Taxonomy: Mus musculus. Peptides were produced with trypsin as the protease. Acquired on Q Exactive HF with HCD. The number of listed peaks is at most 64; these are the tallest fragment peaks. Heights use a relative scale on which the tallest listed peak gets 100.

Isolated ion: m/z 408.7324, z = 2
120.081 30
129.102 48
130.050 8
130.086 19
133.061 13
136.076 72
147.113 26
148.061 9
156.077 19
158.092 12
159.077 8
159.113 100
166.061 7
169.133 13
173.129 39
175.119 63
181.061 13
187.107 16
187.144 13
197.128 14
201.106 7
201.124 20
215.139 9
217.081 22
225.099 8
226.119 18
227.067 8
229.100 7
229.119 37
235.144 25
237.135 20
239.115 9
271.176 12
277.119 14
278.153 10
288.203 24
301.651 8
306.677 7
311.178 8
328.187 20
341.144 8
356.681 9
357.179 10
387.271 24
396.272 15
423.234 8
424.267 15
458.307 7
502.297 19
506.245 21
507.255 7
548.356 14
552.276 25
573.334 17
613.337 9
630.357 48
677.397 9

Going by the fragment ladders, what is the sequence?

Precursor (2+) at m/z 408.7324: neutral mass 815.450 Da.

Series: y; read from: C-terminus; start: water plus a proton (19.018):
y1 175.119: +156.101 = R
y2 288.203: +113.084 = L/I
y3 387.271: +99.068 = V
y4 502.297: +115.026 = D
y5 630.357: +128.060 = Q
Difference between MH+ and the last y ion: 186.10 = tentatively S + V, order unknown

Together the steps give {186.10}QDVLR, with each open stretch written as its mass. L stands for leucine or isoleucine, which have the same mass.

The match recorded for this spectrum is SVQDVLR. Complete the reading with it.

186.10: SV, 186.100 by calculation
Whole peptide: calculated 815.450 Da, measured 815.450.

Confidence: 98%
Annotated peaks: 175.119 (y1) | 288.203 (y2) | 387.271 (y3) | 502.297 (y4) | 630.357 (y5) | 187.107 (b2) | 158.092 (y1-NH3) | 271.176 (y2-NH3) | 306.677 (y5-H2O^2) | 159.113 (a2) | 328.187 (internal DVL)